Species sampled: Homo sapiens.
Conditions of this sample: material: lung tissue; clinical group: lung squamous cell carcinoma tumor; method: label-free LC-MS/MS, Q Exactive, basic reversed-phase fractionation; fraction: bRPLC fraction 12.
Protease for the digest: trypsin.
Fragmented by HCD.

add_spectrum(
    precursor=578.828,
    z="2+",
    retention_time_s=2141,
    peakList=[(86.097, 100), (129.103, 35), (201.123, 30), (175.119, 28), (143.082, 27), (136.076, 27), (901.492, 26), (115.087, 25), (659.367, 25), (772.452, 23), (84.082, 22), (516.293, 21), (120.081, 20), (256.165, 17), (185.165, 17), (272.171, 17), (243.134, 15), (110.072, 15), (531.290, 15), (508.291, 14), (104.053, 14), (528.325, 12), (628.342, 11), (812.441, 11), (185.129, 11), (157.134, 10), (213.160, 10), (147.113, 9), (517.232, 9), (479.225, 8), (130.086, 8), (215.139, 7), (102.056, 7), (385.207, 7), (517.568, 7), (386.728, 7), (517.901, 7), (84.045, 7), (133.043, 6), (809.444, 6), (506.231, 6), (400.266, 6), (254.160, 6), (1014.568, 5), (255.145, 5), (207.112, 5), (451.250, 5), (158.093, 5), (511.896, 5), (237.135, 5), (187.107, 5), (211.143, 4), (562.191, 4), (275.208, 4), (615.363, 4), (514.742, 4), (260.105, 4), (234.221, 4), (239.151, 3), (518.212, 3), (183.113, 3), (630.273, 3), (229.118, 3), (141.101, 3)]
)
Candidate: (+43.01)-VIEIMQKPR (high)
Elemental formula: C50H89N15O14S; Monoisotopic mass: 1155.6434 Da; Matched intensity: 53%; Bond coverage: 8 of 8; Residues whose order the peaks leave open: none
Explained peaks: 84.045 is E-H2O immonium, 84.082 is K-NH3 immonium, 86.097 is L/I immonium, 102.056 is E immonium, 104.053 is M immonium, 115.087 is a1, 143.082 is b1, 158.093 is y1-NH3, 175.119 is y1, 215.139 is int IE-CO, 243.134 is int IE, 254.160 is y2-H2O, 255.145 is y2-NH3, 256.165 is b2, 260.105 is int MQ, 272.171 is y2, 385.207 is b3, 386.728 is y6++, 400.266 is y3, 451.250 is y7++, 528.325 is y4, 659.367 is y5, 772.452 is y6, 901.492 is y7, 1014.568 is y8